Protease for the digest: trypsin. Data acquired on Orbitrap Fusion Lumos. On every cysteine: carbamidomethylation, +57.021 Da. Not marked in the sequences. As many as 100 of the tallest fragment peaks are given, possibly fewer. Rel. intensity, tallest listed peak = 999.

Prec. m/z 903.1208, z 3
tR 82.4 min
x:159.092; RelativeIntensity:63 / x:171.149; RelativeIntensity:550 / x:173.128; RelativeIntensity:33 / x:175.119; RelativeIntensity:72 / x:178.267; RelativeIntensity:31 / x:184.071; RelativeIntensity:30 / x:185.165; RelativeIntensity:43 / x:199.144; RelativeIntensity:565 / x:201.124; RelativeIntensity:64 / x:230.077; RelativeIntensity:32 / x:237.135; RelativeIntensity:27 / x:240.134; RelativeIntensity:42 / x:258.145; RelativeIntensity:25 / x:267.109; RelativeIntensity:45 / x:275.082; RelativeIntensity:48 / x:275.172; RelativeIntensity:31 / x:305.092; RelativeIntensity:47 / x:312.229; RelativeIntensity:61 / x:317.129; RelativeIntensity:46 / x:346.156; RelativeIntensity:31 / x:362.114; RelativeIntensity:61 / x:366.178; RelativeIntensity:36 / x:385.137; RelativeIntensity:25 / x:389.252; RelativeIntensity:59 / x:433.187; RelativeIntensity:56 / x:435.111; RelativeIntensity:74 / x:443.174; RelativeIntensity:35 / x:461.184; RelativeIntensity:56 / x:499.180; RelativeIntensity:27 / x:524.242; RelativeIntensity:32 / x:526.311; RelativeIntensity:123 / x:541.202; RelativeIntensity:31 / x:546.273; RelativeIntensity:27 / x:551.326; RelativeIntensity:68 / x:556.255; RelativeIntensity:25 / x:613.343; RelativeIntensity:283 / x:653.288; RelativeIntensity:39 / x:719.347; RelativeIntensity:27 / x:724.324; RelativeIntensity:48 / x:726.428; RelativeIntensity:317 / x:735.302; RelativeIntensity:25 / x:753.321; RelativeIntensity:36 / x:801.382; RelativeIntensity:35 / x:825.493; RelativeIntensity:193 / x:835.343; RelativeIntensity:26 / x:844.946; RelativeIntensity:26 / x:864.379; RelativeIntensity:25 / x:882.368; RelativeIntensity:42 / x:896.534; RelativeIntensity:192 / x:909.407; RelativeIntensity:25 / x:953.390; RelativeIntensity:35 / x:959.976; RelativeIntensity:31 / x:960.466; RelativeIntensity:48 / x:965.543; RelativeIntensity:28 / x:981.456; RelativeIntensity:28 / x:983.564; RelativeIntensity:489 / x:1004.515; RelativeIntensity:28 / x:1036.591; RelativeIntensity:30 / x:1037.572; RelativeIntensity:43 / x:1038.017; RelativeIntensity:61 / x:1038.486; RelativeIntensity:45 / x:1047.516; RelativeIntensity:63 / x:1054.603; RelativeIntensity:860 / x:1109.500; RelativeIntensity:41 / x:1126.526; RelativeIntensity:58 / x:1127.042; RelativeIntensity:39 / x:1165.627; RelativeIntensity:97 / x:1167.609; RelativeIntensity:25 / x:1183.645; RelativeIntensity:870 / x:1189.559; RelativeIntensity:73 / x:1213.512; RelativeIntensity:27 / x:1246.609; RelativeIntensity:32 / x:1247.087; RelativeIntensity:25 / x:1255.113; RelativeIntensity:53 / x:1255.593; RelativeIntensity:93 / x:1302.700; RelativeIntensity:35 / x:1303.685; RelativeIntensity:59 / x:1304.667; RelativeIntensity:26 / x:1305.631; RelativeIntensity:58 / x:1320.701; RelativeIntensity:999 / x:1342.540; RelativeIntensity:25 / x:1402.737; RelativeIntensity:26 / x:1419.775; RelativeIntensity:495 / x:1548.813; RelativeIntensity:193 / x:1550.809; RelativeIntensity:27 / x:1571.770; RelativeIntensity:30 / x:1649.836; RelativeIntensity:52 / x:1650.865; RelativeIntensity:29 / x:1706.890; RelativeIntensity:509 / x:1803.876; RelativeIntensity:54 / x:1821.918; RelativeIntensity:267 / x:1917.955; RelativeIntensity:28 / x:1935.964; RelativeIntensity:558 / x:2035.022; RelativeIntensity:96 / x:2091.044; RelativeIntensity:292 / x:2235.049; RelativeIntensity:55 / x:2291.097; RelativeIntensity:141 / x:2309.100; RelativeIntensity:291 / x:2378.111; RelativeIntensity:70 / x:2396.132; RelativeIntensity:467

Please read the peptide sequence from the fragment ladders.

The precursor sits at m/z 903.1208 with charge 3+, so the neutral mass is 2706.341 Da.

y series, reading in from the C-terminus, initial value water plus a proton (19.018):
y1 175.119: +156.101 = R
y3 389.252: +214.133 = a gap that fits L/I + T (order open)
y4 526.311: +137.059 = H
y5 613.343: +87.032 = S
y6 726.428: +113.085 = L/I
y7 825.493: +99.065 = V
y8 896.534: +71.041 = A
y9 983.564: +87.030 = S
y10 1054.603: +71.039 = A
y11 1183.645: +129.042 = E
y12 1320.701: +137.056 = H
y13 1419.775: +99.074 = V
y14 1548.813: +129.038 = E
y16 1706.890: +158.077 = a gap that fits A + S, or G + T (order open)
y17 1821.918: +115.028 = D
y18 1935.964: +114.046 = N
y19 2035.022: +99.058 = V
y? 2309.100: +274.078 = a gap that fits C(+57.02) + N (order open)
y? 2396.132: +87.032 = S
Final y -> MH+: 311.22 = an unread stretch

b series, reading in from the N-terminus, initial value a proton (1.007):
b2 199.144: +198.137 = perhaps V + V
b3 312.229: +113.085 = L/I

Together the steps give {198.137}LS{274.078}VND{158.077}EVHEASAVLSH{214.133}R, with each open stretch written as its mass. Leu and Ile weigh the same, so both are written L.

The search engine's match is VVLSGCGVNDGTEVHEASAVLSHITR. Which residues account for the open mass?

198.137 Da is VV, whose residues add up to 198.137.
274.078 Da is GC(cam)G, whose residues add up to 274.074.
158.077 Da is GT, whose residues add up to 158.069.
214.133 Da is IT, whose residues add up to 214.132.
Peptide mass: 2706.340 Da (calculated).

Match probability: 99%
Identified fragments: y1 = 175.12; y3 = 389.25; y4 = 526.31; y5 = 613.34; y6 = 726.43; y7 = 825.49; y8 = 896.53; y9 = 983.56; y10 = 1054.60; y11 = 1183.65; y12 = 1320.70; y13 = 1419.78; y14 = 1548.81; y16 = 1706.89; y17 = 1821.92; y18 = 1935.96; y19 = 2035.02; y22 = 2309.10; y23 = 2396.13; y24 2+ = 1255.11; b2 = 199.14; b3 = 312.23; y10-H2O = 1036.59; y10-NH3 = 1037.57; y11-H2O = 1165.63; y12-H2O = 1302.70; y12-NH3 = 1303.69; y13-NH3 = 1402.74; y16-H2O 2+ = 844.95; y18-H2O = 1917.96; y18-NH3 2+ = 959.98; y20-NH3 2+ = 1038.02; y21-NH3 = 2235.05; y22-H2O = 2291.10; y23-H2O = 2378.11; y23-H2O 2+ = 1189.56; y24-NH3 2+ = 1246.61; a2 = 171.15; internal-LS-CO = 173.13; internal-LS = 201.12; internal-ND = 230.08; internal-VH = 237.14; internal-LSG-H2O = 240.13; internal-LSG = 258.15; internal-HE = 267.11; internal-GCG = 275.08; internal-SGC = 305.09; internal-CGV = 317.13; internal-SGCG = 362.11; internal-EVH = 366.18